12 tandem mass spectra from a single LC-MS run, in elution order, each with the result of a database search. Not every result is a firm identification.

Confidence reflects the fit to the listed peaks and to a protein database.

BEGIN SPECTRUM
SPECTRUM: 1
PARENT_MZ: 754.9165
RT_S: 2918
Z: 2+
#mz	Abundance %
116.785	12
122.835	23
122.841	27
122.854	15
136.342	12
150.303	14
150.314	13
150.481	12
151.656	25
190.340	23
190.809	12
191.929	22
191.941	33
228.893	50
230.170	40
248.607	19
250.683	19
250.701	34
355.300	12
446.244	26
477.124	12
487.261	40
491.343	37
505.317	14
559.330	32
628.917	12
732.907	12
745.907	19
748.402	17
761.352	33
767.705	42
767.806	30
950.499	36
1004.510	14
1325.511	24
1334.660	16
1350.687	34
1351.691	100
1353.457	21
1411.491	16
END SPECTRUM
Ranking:
- [TMT6plex]-SELTTNEEK[TMT6plex], 0.55
Neutral mass: 1507.818 Da
Annotation: 230.170 is tag ion | 446.244 is b2 | 505.317 is y2 | 559.330 is b3 | 745.907 is precursor-H2O 2+ | 748.402 is y4 | 950.499 is y6 | 1004.510 is b7

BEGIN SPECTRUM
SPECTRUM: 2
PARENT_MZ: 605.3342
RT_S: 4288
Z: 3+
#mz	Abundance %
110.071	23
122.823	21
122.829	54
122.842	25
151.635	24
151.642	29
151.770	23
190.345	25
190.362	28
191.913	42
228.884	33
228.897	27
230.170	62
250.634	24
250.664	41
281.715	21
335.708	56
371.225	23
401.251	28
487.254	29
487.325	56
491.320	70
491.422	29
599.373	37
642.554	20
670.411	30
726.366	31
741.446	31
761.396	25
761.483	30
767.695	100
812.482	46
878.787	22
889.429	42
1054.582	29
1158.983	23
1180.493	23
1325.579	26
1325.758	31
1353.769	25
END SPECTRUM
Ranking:
- [TMT6plex]-AIGAGAAAIYVSNHGGR, 0.90
Mods: a TMT 6/10/11-plex tag on the N-terminus
Molecular formula: C76[13C]4H129N24[15N]O23
Theoretical neutral mass: 1812.9798 Da
Error: +0.6 ppm
Share of listed intensity explained: 22%
Bonds covered: 6 of 16
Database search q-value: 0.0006
Neutral mass: 1812.981 Da
Annotation: 110.071 is H immonium | 230.170 is tag ion | 599.373 is b5 | 670.411 is b6 | 726.366 is y7 | 741.446 is b7 | 812.482 is b8 | 889.429 is y8

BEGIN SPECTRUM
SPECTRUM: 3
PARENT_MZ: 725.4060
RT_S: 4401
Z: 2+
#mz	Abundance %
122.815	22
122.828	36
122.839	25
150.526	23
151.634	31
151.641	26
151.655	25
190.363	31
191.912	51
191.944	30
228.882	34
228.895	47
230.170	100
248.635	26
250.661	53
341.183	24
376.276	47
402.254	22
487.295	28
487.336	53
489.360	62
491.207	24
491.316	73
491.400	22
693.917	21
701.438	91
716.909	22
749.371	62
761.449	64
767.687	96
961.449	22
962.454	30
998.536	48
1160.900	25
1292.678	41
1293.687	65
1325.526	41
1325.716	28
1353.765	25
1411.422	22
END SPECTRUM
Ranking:
- [TMT6plex]-TAMTDPDIK[TMT6plex], 0.70
Neutral mass: 1448.797 Da
Annotation: 230.170 is tag ion | 376.276 is y1 | 402.254 is b2 | 489.360 is y2 | 701.438 is y4 | 749.371 is b5 | 961.449 is b7

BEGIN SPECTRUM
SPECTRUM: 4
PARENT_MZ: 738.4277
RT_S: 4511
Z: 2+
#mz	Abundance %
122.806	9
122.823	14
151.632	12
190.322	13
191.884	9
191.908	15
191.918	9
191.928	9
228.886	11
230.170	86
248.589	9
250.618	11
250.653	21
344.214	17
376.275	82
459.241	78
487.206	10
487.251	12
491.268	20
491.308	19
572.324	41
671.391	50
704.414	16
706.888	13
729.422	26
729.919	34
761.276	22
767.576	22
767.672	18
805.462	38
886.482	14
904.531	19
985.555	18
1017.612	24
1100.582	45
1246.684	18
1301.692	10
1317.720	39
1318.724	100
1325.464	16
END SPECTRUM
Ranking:
- [TMT6plex]-NDLVTNVDK[TMT6plex], 0.99
Mods: a TMT 6/10/11-plex tag on the N-terminus and a TMT 6/10/11-plex tag on K9
Molecular formula: C58[13C]8H112N14[15N]2O21
Theoretical neutral mass: 1474.8397 Da
Error: +0.8 ppm
Share of listed intensity explained: 58%
Bonds covered: 8 of 8
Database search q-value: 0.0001
Neutral mass: 1474.841 Da
Annotation: 230.170 is tag ion | 344.214 is b1 | 376.275 is y1 | 459.241 is b2 | 491.308 is y2 | 572.324 is b3 | 671.391 is b4 | 704.414 is y4 | 729.422 is precursor-H2O 2+ | 729.919 is precursor-NH3 2+ | 805.462 is y5 | 886.482 is b6 | 904.531 is y6 | 985.555 is b7 | 1017.612 is y7 | 1100.582 is b8

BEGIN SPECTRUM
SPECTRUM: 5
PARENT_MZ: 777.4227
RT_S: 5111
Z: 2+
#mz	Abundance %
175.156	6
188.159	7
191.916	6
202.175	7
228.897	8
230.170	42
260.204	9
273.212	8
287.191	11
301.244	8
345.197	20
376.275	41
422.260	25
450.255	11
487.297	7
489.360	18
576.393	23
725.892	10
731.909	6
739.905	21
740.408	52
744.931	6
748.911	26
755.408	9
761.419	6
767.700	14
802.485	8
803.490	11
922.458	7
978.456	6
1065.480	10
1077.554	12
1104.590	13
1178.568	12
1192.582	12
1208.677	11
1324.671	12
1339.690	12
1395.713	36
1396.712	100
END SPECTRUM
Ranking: no confident match
Neutral mass: 1552.831 Da

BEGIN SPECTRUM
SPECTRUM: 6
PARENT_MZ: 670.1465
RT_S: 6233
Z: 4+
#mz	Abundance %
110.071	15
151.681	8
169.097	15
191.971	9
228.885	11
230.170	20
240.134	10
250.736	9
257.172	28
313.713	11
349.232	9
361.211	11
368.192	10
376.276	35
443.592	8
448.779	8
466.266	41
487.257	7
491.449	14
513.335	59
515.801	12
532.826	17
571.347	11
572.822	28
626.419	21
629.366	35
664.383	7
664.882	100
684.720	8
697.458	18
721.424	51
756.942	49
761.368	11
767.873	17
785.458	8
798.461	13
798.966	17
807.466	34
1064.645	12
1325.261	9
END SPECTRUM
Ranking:
- [TMT6plex]-DK[TMT6plex]NDVNLAIATPAAQALHK[TMT6plex], 0.99
Mods: a TMT 6/10/11-plex tag on the N-terminus, a TMT 6/10/11-plex tag on K2 and a TMT 6/10/11-plex tag on K19
Molecular formula: C110[13C]12H204N29[15N]3O34
Theoretical neutral mass: 2676.5531 Da
Error: +1.4 ppm
Share of listed intensity explained: 82%
Bonds covered: 13 of 18
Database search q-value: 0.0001
Neutral mass: 2676.557 Da
Annotation: 110.071 is H immonium | 169.097 is internal PA | 230.170 is tag ion | 240.134 is internal PAA | 257.172 is y2 2+ | 313.713 is y3 2+ | 349.232 is y4 2+ | 368.192 is internal PAAQ | 376.276 is y1 | 448.779 is y6 2+ | 466.266 is b4 2+ | 513.335 is y2 | 515.801 is b5 2+ | 532.826 is y8 2+ | 572.822 is b6 2+ | 626.419 is y3 | 629.366 is b7 2+ | 664.882 is b8 2+ | 697.458 is y4 | 721.424 is b9 2+ | 756.942 is b10 2+ | 798.461 is b11-H2O 2+ | 798.966 is b11-H2O 2+ iso1 | 807.466 is b11 2+ | 1064.645 is y8

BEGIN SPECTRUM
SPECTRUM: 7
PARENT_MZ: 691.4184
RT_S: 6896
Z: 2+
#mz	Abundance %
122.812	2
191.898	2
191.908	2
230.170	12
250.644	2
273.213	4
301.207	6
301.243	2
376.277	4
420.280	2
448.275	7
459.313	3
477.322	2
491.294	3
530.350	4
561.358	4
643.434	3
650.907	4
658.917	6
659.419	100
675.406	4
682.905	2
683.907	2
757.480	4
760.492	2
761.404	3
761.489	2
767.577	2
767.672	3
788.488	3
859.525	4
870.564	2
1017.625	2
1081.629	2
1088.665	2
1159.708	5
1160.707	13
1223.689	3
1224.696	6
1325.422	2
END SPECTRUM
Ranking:
- [TMT6plex]-AFLNLAM[Oxidation]K[TMT6plex], 0.99
Mods: a TMT 6/10/11-plex tag on the N-terminus, oxidation on M7 and a TMT 6/10/11-plex tag on K8
Molecular formula: C58[13C]8H110N12[15N]2O15S
Theoretical neutral mass: 1380.8205 Da
Error: +1.3 ppm
Share of listed intensity explained: 71%
Bonds covered: 7 of 7
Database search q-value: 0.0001
Neutral mass: 1380.822 Da
Annotation: 230.170 is tag ion | 273.213 is a1 | 301.207 is b1 | 376.277 is y1 | 420.280 is a2 | 448.275 is b2 | 459.313 is y2-CH4SO | 530.350 is y3-CH4SO | 561.358 is b3 | 643.434 is y4-CH4SO | 659.419 is precursor-CH4SO 2+ | 675.406 is b4 | 682.905 is precursor-NH3 2+ | 757.480 is y5-CH4SO | 760.492 is a5 | 788.488 is b5 | 859.525 is b6 | 870.564 is y6-CH4SO | 1017.625 is y7-CH4SO | 1081.629 is y7

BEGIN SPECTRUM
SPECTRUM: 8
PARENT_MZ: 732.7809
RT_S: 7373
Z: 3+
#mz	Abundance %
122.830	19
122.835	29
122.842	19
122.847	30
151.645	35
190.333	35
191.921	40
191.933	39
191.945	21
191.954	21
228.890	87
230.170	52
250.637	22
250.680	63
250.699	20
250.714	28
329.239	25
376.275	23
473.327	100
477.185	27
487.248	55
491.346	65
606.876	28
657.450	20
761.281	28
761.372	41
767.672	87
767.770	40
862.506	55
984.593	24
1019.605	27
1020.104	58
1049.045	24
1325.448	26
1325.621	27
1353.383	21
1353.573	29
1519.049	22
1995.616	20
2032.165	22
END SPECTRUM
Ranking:
- [TMT6plex]-VYVTYK[TMT6plex]PSVLDPK[TMT6plex], 0.55
Neutral mass: 2195.321 Da
Annotation: 230.170 is tag ion | 329.239 is b1 | 376.275 is y1 | 473.327 is y2 | 606.876 is b6 2+ | 862.506 is b11 2+ | 984.593 is y7

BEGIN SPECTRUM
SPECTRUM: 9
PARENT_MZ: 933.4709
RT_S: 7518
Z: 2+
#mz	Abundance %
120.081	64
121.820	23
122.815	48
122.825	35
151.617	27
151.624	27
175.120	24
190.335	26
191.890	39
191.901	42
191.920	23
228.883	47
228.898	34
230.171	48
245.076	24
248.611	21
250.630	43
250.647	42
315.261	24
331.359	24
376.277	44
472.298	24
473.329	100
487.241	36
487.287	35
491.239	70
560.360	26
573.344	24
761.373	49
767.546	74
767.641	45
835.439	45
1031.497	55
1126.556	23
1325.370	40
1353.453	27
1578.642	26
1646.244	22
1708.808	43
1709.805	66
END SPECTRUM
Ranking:
- [TMT6plex]-LETFDYQAPSFYR, 0.75
Neutral mass: 1864.927 Da
Annotation: 120.081 is F immonium | 175.120 is y1 | 230.171 is tag ion | 315.261 is a1 | 472.298 is b2 | 573.344 is b3 | 835.439 is b5 | 1031.497 is y8 | 1126.556 is b7

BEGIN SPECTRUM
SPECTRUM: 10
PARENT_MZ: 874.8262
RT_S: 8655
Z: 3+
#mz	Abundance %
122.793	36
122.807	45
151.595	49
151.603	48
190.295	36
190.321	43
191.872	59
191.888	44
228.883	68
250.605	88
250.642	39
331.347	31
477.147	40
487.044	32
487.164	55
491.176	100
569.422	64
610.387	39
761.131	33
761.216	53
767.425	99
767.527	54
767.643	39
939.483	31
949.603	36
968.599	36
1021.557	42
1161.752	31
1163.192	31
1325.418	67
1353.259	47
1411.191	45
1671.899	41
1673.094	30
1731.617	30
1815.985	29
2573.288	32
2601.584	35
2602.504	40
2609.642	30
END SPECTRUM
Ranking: unidentified
Neutral mass: 2621.457 Da

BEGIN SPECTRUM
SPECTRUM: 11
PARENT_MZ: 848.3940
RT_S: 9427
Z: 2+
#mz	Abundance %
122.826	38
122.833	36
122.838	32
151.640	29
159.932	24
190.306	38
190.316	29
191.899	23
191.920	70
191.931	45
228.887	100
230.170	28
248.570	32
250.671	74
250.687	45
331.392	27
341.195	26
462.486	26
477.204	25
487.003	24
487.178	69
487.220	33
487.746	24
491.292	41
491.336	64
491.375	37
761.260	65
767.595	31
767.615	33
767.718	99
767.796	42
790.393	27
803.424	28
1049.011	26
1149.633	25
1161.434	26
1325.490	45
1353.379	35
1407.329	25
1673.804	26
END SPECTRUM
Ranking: no peptide assigned
Neutral mass: 1694.773 Da

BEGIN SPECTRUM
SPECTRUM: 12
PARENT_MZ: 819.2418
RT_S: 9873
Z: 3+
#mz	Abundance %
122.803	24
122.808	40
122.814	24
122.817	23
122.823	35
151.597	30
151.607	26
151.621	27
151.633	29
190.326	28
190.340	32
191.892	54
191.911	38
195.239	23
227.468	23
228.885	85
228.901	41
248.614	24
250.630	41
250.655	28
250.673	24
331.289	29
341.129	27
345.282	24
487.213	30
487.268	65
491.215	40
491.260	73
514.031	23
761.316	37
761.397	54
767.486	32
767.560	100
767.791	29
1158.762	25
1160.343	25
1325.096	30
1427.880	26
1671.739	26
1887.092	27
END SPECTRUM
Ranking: unassigned
Neutral mass: 2454.704 Da

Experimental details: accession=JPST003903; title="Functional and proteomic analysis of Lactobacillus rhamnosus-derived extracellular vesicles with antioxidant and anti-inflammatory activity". The sample derives from Lacticaseibacillus rhamnosus. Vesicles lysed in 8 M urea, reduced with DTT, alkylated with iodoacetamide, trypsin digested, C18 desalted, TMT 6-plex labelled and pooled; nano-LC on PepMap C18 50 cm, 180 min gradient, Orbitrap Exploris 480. Sample details: strain: BS-Pro-8 (KCTC 15876BP); material: bacterial vesicles (extracellular vesicles and cell-derived vesicles, pooled); method: TMT 6-plex, nano-LC C18, Orbitrap Exploris 480; tmt channels: extracellular vesicles and cell-derived vesicles. The digestion used trypsin. These are HCD spectra.